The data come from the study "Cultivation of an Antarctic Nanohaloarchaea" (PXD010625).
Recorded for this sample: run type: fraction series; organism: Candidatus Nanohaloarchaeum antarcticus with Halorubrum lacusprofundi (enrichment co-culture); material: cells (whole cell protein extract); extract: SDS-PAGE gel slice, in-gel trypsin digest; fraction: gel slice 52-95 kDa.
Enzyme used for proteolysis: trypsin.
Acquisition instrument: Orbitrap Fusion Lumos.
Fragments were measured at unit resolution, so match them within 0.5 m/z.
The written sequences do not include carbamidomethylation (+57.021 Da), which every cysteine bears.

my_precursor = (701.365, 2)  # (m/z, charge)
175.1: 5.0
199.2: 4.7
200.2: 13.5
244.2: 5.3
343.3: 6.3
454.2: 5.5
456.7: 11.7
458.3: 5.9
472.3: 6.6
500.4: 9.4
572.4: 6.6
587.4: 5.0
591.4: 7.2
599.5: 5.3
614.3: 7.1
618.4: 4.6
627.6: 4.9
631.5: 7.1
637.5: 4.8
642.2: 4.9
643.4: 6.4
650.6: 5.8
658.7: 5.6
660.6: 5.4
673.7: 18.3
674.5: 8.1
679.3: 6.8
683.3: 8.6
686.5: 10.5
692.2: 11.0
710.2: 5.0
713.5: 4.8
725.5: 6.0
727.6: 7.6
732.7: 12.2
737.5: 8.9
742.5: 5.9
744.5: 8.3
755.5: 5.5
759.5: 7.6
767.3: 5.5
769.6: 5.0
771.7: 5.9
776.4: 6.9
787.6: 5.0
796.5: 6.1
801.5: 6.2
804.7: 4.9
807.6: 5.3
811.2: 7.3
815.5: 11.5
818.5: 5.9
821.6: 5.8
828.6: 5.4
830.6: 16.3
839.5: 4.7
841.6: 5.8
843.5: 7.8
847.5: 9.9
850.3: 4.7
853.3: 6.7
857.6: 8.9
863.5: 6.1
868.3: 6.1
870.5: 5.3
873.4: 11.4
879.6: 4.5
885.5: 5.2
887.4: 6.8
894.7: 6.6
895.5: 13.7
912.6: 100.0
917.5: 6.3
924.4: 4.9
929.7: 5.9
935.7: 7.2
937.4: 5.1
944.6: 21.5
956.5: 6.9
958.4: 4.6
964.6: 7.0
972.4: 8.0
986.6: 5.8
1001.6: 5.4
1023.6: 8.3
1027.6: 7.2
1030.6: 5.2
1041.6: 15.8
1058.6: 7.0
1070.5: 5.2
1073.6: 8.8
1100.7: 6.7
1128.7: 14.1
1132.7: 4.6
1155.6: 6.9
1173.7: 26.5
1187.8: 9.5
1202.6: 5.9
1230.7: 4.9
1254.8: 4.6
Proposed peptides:
#1 GSESEPESVLLVR (99%)
Modified residues: none
Calculated monoisotopic mass: 1400.7147 Da
Bond coverage: 8 of 12
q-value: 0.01
Residues the ladder does not order: G1-E3, L10-V12
Peak identities:
* 912.6 = y8
* 1041.6 = y9
* 1128.7 = y10
* 895.5 = y8-NH3
* 456.7 = y8^2+
* 815.5 = y7
* 692.2 = precursor-H2O^2+
* 686.5 = y6
* 500.4 = y4
* 1023.6 = y9-H2O
* 472.3 = b5-H2O
* 599.5 = y5
* 175.1 = y1
* 587.4 = b6